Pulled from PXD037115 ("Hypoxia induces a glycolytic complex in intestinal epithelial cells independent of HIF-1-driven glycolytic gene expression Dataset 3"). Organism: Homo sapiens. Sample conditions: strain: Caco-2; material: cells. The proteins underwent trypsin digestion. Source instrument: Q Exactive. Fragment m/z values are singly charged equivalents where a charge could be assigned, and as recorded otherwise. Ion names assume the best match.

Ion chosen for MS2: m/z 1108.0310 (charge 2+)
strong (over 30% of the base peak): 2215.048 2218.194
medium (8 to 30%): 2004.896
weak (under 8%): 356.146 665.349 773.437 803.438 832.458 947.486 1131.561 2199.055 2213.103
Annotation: 2215.048 [p], 2004.896 [y18], 803.438 [y7], 665.349 [b6]
Proposed peptides:
1. PLPEEVDETSAEDEGVSQRK (prob. 60%)
Precursor neutral mass: 2214.047 Da